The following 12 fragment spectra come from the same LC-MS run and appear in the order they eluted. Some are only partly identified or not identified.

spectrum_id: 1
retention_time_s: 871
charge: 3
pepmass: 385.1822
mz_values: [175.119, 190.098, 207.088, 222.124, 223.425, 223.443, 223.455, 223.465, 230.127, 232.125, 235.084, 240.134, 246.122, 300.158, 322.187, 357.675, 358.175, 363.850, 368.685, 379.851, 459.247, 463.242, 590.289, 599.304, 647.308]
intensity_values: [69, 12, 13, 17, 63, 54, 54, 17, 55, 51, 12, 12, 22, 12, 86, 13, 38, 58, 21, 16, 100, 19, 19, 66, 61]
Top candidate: (-17.03)-QKNHGM(+15.99)HFR - 75%; alternatively (-17.03)-QKNH(+15.99)GMHFR - 25%
The site of the modification is ambiguous.
Assignments, taking the likeliest candidate:
- 459.247: y3
- 322.187: y2
- 175.119: y1
- 599.304: y5-CH4SO
- 363.850: precursor-CH4SO+++
- 230.127: y3++
- 246.122: b4++
- 222.124: b2-H2O
- 240.134: b2

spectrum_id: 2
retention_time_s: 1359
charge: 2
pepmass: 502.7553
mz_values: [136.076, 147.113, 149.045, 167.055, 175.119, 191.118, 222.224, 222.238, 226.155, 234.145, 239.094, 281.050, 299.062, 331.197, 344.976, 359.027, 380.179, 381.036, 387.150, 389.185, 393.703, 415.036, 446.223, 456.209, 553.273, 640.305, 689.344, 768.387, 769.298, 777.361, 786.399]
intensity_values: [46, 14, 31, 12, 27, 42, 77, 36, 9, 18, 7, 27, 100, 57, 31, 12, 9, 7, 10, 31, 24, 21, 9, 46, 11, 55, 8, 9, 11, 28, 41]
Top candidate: AFPKDDPSK - 95%
Calculated monoisotopic mass: 1003.4975 Da
Error: -1.4 ppm
Share of listed intensity explained: 31%
From protein: 60S ribosomal protein L3 (KK1_027637, A0A151S761)
Residues the ladder does not order: A1-F2, K4-D5
Assignments:
- 331.197: y3
- 456.209: int. PKDD
- 191.118: a2
- 786.399: y7
- 393.703: y7++
- 234.145: y2
- 147.113: y1
- 446.223: y4
- 768.387: y7-H2O
- 689.344: y6

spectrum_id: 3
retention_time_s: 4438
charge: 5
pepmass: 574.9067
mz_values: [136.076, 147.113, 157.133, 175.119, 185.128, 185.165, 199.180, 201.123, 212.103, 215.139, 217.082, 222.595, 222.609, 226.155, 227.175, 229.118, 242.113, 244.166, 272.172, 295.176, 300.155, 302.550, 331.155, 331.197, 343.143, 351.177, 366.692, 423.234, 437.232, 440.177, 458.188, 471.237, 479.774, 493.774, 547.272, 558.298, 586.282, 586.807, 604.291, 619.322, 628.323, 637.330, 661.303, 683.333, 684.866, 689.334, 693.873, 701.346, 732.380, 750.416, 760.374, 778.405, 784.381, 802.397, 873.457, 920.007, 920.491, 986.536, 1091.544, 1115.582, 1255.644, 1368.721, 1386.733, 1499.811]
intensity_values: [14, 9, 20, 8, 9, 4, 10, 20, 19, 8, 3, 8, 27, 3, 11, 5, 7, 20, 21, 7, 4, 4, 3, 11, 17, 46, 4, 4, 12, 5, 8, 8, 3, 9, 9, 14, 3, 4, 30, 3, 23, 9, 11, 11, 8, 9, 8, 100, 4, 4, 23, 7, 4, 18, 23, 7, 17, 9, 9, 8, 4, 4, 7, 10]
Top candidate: ALSDHHVLLEGTLLKPNMVTPGSESPK - 99%
Calculated monoisotopic mass: 2869.5008 Da
Error: -1.3 ppm
Share of listed intensity explained: 80%
From protein: Fructose-bisphosphate aldolase (KK1_010158, A0A151TV39)
Residues the ladder does not order: A1-L2, S3-H6, K15-N17, M18-V19, S23-E24
Assignments:
- 701.346: y7
- 351.177: y7++
- 604.291: y6
- 873.457: b8
- 628.323: b12-H2O++
- 760.374: b7
- 244.166: y2
- 201.123: int. LS
- 157.133: a2
- 212.103: int. PN
- 802.397: y8
- 343.143: int. PNM
- 558.298: b10++
- 437.232: b8++
- 661.303: b6
- 227.175: int. LL
- 683.333: y7-H2O
- 331.197: y3
- 1499.811: b14
- 199.180: int. LL-CO
- 493.774: b9++
- 637.330: b12++
- 185.128: b2
- 147.113: y1
- 547.272: y5
- 986.536: b9
- 471.237: int. KPNM
- 684.866: b13-H2O++
- 693.873: b13++
- 458.188: int. PGSES
- 1115.582: b10
- 215.139: int. TL
- 1386.733: b13
- 920.007: b17++
- 242.113: int. PGS
- 750.416: b14++
- 300.155: int. LEG
- 732.380: a7
- 586.807: b11++
- 784.381: y8-H2O
- 1255.644: b12-H2O
- 1368.721: b13-H2O
- 226.155: y2-H2O
- 331.155: b6++
- 217.082: int. SE
- 586.282: y6-H2O

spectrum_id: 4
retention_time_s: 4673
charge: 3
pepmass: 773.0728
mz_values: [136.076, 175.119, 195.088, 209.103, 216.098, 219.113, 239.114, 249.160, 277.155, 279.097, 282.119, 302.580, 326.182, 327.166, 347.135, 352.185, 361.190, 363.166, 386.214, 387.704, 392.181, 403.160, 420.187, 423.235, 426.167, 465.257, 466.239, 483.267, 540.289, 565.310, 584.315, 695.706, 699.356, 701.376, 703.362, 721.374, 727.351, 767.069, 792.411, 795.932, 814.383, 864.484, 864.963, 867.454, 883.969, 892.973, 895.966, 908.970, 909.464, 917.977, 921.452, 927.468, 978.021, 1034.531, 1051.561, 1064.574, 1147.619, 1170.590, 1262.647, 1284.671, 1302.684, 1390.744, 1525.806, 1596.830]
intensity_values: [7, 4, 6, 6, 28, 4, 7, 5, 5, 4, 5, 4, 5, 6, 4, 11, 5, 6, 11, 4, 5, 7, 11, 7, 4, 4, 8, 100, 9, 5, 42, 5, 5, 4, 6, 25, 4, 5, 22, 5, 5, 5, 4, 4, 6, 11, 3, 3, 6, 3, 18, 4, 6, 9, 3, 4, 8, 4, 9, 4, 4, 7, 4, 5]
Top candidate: TNFGIGHSIKDLLEAHTPPGGR - 99%
Calculated monoisotopic mass: 2316.1975 Da
Error: -0.4 ppm
Share of listed intensity explained: 82%
Residues the ladder does not order: T1-N2, G6-H7, P19-G21
Assignments:
- 483.267: y5
- 584.315: y6
- 216.098: b2
- 721.374: y7
- 792.411: y8
- 921.452: y9
- 386.214: y4
- 892.973: y17++
- 352.185: y7-H2O++
- 420.187: b4
- 1262.647: y12
- 1034.531: y10
- 466.239: y5-NH3
- 1147.619: y11
- 403.160: b4-NH3
- 1390.744: y13
- 239.114: int. HT
- 703.362: y7-H2O
- 209.103: int. AH
- 195.088: int. GH
- 909.464: b9-H2O
- 978.021: y19++
- 363.166: b3
- 883.969: y17-H2O++
- 767.069: precursor-H2O+++
- 565.310: y11-H2O++
- 361.190: y7++
- 699.356: a7
- 795.932: y15++
- 814.383: b8
- 1596.830: b15
- 282.119: int. GHS
- 1525.806: b14
- 701.376: y20+++
- 175.119: y1
- 727.351: b7
- 927.468: b9
- 867.454: b16++
- 387.704: y8-H2O++
- 1170.590: b11
- 908.970: b17-H2O++
- 1051.561: y20++
- 917.977: b17++

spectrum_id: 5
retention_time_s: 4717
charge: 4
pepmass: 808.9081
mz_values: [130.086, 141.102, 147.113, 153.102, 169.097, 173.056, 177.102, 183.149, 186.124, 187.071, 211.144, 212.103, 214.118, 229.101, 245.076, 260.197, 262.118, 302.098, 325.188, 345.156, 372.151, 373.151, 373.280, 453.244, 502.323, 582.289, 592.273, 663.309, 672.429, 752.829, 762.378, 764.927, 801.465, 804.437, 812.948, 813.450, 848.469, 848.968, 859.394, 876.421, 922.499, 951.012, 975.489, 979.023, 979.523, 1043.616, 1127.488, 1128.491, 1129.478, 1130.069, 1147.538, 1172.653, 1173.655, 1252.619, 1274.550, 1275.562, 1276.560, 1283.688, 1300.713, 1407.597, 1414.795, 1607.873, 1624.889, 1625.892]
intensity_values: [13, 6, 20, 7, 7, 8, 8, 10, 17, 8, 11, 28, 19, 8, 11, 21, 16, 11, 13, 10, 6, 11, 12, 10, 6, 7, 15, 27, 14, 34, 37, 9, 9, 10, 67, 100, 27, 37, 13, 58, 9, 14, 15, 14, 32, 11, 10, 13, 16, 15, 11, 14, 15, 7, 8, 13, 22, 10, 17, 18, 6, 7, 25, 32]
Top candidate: KYGQDAVNVGDEGGFAPNIQENKEGLELLK - 99%
Calculated monoisotopic mass: 3231.6048 Da
Error: -0.5 ppm
Share of listed intensity explained: 77%
From protein: phosphopyruvate hydratase (KK1_010181, A0A151TV65)
Residues the ladder does not order: K1-D5, G10-D11, G13-F15, P17-I19, N22-K23, G25-L26
Assignments:
- 813.450: y14++ M+1
- 812.948: y14++
- 876.421: b8
- 848.968: y15++ M+1
- 762.378: b7
- 1625.892: y14 M+1
- 979.523: y18++ M+1
- 212.103: int. PN
- 848.469: y15++
- 663.309: b6
- 1624.889: y14
- 260.197: y2
- 147.113: y1
- 214.118: int. VN
- 186.124: int. VN-CO
- 1300.713: y11
- 262.118: int. GGF
- 975.489: b9
- 592.273: b5
- 1173.655: y10 M+1
- 979.023: y18++
- 1172.653: y10
- 672.429: y6
- 325.188: int. PNI
- 130.086: y1-NH3
- 859.394: b8-NH3
- 373.280: y3
- 1043.616: y9
- 1147.538: b11
- 245.076: int. DE
- 302.098: int. GDE
- 453.244: int. PNIQ
- 1283.688: y11-NH3
- 804.437: y14-NH3++
- 801.465: y7
- 187.071: int. DA
- 173.056: int. GD
- 169.097: int. AP
- 582.289: int. PNIQE
- 1607.873: y14-NH3
- 141.102: int. AP-CO
- 502.323: y4
- 372.151: int. QEN

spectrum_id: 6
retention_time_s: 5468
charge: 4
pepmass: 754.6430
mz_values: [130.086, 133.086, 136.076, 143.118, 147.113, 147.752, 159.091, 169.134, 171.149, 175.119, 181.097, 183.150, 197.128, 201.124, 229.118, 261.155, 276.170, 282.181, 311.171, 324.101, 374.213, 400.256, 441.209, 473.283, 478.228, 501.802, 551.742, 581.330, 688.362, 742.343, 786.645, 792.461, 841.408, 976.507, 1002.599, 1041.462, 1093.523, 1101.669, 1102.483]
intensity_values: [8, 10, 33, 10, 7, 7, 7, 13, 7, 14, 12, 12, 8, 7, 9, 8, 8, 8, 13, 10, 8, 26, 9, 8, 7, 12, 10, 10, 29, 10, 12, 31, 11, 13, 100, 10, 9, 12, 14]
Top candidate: YC(+57.02)PHALVNM(+15.99)ISNPVNSTVPIAAEVFKK - 90%
Calculated monoisotopic mass: 3014.5358 Da
Error: +2.4 ppm
Share of listed intensity explained: 62%
From protein: Malate dehydrogenase (KK1_014685, A0A151SWU6)
Residues the ladder does not order: Y1-C2, P3-L6, I10-T17, P19-I20, A21-K26
Assignments:
- 1002.599: y9
- 136.076: imm Y
- 792.461: y7
- 1102.483: b9
- 169.134: int. PV-CO
- 311.171: int. NPV
- 1101.669: y10
- 501.802: y9++
- 841.408: b7
- 324.101: b2
- 581.330: int. PIAAEV
- 551.742: b9++
- 742.343: b6
- 229.118: int. EV
- 276.170: int. FK
- 282.181: int. PIA
- 197.128: int. PV
- 130.086: y1-NH3
- 478.228: b8++
- 201.124: int. IS
- 147.113: y1

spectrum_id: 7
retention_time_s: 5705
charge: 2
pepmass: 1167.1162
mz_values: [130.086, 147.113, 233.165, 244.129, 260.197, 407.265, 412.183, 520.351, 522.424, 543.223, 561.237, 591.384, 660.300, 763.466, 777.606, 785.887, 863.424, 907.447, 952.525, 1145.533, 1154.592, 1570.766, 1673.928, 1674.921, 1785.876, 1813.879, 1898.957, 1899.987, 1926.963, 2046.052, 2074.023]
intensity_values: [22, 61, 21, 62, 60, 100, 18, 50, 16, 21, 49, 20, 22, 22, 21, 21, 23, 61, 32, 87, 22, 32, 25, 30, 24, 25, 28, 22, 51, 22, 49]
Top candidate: SGVADMVNTGGRPGSAITAALFLK - 90%
Calculated monoisotopic mass: 2332.2209 Da
Error: -1.3 ppm
Share of listed intensity explained: 86%
From protein: Leucine aminopeptidase 1 (KK1_031097, A0A151RXM3)
Residues the ladder does not order: S1-V3, A4-D5, N8-R12, P13-I17, T18-A19
Assignments:
- 407.265: y3
- 1145.533: b12
- 244.129: b3
- 147.113: y1
- 907.447: b20++
- 260.197: y2
- 1926.963: b21
- 520.351: y4
- 561.237: b6
- 2074.023: b22
- 952.525: y19++
- 1570.766: b17
- 1674.921: y17 M+1
- 1673.928: y17
- 1813.879: b20
- 863.424: b19-NH3++
- 660.300: b7
- 130.086: y1-NH3
- 763.466: y7
- 2046.052: a22
- 785.887: b17++
- 543.223: b6-H2O
- 591.384: y5
- 412.183: b5-H2O

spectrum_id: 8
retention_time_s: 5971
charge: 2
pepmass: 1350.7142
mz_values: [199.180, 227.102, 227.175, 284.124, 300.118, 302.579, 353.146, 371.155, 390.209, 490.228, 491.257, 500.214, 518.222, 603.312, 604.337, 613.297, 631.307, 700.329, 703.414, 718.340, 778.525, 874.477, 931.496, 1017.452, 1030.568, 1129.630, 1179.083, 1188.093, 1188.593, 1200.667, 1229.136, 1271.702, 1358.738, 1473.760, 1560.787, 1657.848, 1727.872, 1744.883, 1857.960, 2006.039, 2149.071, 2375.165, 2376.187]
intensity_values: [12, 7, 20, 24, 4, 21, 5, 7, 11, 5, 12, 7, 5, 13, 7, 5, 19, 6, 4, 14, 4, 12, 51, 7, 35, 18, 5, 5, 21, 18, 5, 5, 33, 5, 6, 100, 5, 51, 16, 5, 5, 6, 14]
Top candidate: ILVPEGSFLSPSDSAAVVGGNVLTSQR - 99%
Calculated monoisotopic mass: 2699.4130 Da
Error: +0.3 ppm
Share of listed intensity explained: 82%
From protein: 5-oxoprolinase (KK1_023605, A0A151T2D5)
Residues the ladder does not order: P4-E5, G6-F8, G20-N21, S25-R27
Assignments:
- 1657.848: y17
- 931.496: y9
- 1744.883: y18
- 1030.568: y10
- 1358.738: y14
- 284.124: int. PEG
- 227.175: b2
- 631.307: int. PEGSFL
- 1200.667: y12
- 1129.630: y11
- 1857.960: y19
- 2376.187: y24 M+1
- 199.180: a2
- 874.477: y8
- 491.257: y4
- 390.209: y3
- 604.337: y5
- 227.102: int. PE
- 371.155: int. PEGS
- 1560.787: y16
- 2375.165: y24
- 1179.083: y24-H2O++
- 1271.702: y13
- 2149.071: y22
- 1727.872: y18-NH3
- 1188.093: y24++
- 518.222: int. PEGSF
- 1473.760: y15
- 300.118: int. PSD
- 703.414: y6

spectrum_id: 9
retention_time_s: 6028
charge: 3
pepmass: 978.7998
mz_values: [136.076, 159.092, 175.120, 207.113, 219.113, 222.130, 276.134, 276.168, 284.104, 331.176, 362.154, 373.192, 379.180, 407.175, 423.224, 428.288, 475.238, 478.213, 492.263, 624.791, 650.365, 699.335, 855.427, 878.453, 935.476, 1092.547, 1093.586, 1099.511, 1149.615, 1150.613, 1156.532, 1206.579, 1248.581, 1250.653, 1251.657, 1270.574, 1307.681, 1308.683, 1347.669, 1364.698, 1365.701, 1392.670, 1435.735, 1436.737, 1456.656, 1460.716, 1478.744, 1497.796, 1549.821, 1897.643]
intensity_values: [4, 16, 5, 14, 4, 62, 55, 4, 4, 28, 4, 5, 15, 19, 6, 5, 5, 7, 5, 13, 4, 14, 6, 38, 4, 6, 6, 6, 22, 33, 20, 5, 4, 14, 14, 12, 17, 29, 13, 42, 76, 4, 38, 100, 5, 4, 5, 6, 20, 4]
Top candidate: SFSEELDKTQTVIWNGPM(+15.99)GVFEFEK - 90%
Calculated monoisotopic mass: 2933.3793 Da
Error: -0.6 ppm
Share of listed intensity explained: 15%
From protein: Phosphoglycerate kinase (KK1_046180, A0A151QRU3)
Residues the ladder does not order: S1-I13, P17-M18, G19-V20, F21-E22, F23-K25
Assignments:
- 1156.532: y10
- 159.092: imm W
- 699.335: y5
- 207.113: a2
- 624.791: b11-H2O++
- 1270.574: y11
- 423.224: y3
- 1099.511: y9
- 855.427: y7
- 1456.656: y12
- 1206.579: y11-CH4SO
- 1478.744: b13
- 1460.716: b13-H2O
- 1248.581: b11-H2O

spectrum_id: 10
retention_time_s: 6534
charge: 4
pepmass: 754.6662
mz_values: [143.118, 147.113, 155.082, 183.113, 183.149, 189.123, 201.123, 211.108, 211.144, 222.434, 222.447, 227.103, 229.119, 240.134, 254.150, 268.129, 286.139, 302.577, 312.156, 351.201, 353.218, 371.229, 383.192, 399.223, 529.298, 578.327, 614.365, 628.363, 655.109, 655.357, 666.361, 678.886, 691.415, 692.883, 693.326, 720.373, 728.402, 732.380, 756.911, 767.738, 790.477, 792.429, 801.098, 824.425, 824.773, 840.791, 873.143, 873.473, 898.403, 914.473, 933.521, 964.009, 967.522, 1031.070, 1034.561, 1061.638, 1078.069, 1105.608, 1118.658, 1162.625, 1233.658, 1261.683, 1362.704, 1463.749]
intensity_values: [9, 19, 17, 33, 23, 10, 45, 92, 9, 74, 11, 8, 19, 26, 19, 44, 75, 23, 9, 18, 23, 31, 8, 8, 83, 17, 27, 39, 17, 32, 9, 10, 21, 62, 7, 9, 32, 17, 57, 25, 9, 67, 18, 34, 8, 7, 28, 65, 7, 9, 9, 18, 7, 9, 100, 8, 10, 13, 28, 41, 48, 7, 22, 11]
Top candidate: EVGLPPGVLNIVTGLGHEAGAPLASHPDVAK - 90%
Calculated monoisotopic mass: 3014.6189 Da
Error: +5.6 ppm
Share of listed intensity explained: 57%
From protein: aminobutyraldehyde dehydrogenase (KK1_031366, A0A151RWX6)
Residues the ladder does not order: E1-V2, P6-I11, T13-H17, P22-L23, A24-S25, P27-A30
Assignments:
- 1034.561: y10
- 211.108: b2-H2O
- 529.298: y5
- 286.139: b3
- 873.473: y27+++ M+1
- 1233.658: y13
- 201.123: a2
- 268.129: b3-H2O
- 1162.625: y12
- 824.425: y8
- 371.229: a4
- 873.143: y27+++
- 353.218: int. APLA
- 183.149: int. LP-CO
- 1362.704: y14
- 254.150: int. PGV
- 229.119: b2
- 147.113: y1
- 964.009: y20++
- 351.201: int. PPGV
- 155.082: int. PG
- 578.327: int. PPGVLN
- 1105.608: y11
- 211.144: int. LP
- 312.156: int. PDV
- 914.473: y19++
- 666.361: y6
- 1031.070: b22-H2O++
- 399.223: b4
- 383.192: int. PDVA
- 840.791: y26+++

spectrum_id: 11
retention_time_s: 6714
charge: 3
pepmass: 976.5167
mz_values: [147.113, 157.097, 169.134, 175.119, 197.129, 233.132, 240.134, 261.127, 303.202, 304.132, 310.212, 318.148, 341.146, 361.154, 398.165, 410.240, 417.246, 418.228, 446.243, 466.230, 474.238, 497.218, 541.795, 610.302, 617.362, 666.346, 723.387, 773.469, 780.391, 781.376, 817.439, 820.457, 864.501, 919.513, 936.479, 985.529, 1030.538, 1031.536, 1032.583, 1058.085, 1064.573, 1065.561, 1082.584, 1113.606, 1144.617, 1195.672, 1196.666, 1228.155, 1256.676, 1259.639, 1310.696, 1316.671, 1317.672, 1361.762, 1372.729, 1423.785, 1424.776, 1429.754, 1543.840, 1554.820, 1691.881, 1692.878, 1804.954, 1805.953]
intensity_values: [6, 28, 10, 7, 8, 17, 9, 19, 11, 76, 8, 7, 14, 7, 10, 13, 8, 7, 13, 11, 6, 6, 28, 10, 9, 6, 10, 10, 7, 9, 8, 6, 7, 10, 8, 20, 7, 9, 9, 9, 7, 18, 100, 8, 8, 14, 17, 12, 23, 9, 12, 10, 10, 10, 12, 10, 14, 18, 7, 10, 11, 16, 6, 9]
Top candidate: GVM(+15.99)LGPDQPVILHMLDIPPAAESLNGVK - 99%
Calculated monoisotopic mass: 2926.5296 Da
Error: -0.5 ppm
Share of listed intensity explained: 69%
From protein: Malate dehydrogenase (KK1_023424, A0A151T1Y5)
Residues the ladder does not order: G1-V2, L4-G5, P6-I11, P19-A20, A21-E22, S23-L24, G26-V27
Assignments:
- 1082.584: y11
- 304.132: b3
- 157.097: b2
- 541.795: y11++
- 985.529: y10
- 261.127: int. M(+15.99)L
- 1065.561: y11-NH3
- 1196.666: y12 M+1
- 233.132: int. M(+15.99)L-CO
- 1692.878: y16 M+1
- 1195.672: y12
- 341.146: int. PDQ
- 1424.776: y14 M+1
- 410.240: b5-CH4SO
- 446.243: a5
- 1310.696: y13
- 1691.881: y16
- 466.230: int. PPAAE
- 303.202: y3
- 398.165: int. GPDQ
- 1554.820: y15
- 169.134: int. PV-CO
- 1423.785: y14
- 617.362: y6
- 240.134: b3-CH4SO
- 1805.953: y17 M+1
- 197.129: int. PV
- 417.246: y4
- 817.439: y8
- 310.212: int. PVI
- 1064.573: y11-H2O
- 318.148: int. M(+15.99)LG
- 474.238: b5
- 147.113: y1
- 497.218: int. HMLD
- 1804.954: y17

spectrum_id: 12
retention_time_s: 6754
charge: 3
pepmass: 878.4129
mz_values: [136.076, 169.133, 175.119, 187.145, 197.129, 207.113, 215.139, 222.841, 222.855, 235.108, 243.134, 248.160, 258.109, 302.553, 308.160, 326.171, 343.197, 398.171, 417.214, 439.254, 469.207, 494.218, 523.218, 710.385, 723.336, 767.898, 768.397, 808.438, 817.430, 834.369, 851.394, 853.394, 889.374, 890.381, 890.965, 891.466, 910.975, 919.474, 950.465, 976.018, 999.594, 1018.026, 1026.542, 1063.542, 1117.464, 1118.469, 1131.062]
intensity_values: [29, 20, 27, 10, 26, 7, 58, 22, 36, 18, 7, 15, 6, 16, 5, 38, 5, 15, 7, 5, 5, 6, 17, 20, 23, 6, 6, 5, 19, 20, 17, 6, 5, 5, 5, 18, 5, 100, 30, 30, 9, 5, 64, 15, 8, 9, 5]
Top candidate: YAYAYQEPMPVEQLVQSLC(+57.02)DTK - 99%
Calculated monoisotopic mass: 2632.2189 Da
Error: -0.8 ppm
Share of listed intensity explained: 34%
From protein: Proteasome subunit alpha type (KK1_018206, A0A151T9A3)
Residues the ladder does not order: Y1-A2, Y5-E7, P8-M9, P10-Q13, S17-L18, C19-D20, T21-K22
Assignments:
- 326.171: int. PVE
- 950.465: y8
- 136.076: imm Y
- 723.336: y6
- 834.369: y7-NH3
- 235.108: b2
- 851.394: y7
- 523.218: y4
- 248.160: y2
- 398.171: b3
- 1063.542: y9
- 1118.469: b9 M+1
- 1117.464: b9
- 207.113: a2
- 308.160: int. PVE-H2O
- 890.381: b7 M+1
- 889.374: b7
- 469.207: b4

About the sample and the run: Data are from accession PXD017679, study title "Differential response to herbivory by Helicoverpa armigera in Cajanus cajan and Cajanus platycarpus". The sample derives from Cajanus cajan. Proteins were digested with trypsin. Acquisition was done on Q Exactive HF.